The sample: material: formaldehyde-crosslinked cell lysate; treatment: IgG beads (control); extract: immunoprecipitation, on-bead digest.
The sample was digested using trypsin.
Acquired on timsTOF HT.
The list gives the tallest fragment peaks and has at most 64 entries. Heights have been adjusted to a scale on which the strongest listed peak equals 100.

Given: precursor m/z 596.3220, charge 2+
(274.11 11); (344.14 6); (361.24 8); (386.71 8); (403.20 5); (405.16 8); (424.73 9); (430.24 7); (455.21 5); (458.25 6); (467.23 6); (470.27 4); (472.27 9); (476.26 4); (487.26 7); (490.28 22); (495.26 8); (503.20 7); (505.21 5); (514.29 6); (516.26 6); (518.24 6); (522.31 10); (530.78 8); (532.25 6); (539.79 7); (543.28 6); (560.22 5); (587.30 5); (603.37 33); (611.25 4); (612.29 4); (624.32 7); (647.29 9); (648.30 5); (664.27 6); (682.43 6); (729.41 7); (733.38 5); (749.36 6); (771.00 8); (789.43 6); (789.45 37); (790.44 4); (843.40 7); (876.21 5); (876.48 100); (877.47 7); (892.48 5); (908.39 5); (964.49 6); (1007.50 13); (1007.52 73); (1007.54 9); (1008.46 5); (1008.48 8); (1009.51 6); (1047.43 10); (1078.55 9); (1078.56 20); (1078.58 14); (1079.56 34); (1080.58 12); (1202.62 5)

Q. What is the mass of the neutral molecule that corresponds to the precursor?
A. Neutral mass = 2 × (m/z − 1.00728) = 1190.629 Da.

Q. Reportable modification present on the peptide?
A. Nope.

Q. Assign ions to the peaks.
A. {"361.24": "y3", "490.28": "y4", "603.37": "y5", "789.45": "y6", "876.48": "y7", "1007.52": "y8", "1078.56": "y9", "539.79": "y9(2+)", "403.20": "b4", "472.27": "y4-H2O", "386.71": "y6-NH3(2+)", "430.24": "y7-NH3(2+)", "495.26": "y8-H2O(2+)", "530.78": "y9-H2O(2+)", "405.16": "internal MSW", "518.24": "internal MSWI"}

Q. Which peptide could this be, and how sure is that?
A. IAMSWIELTK
Assignment confidence: confident
Other candidates: none close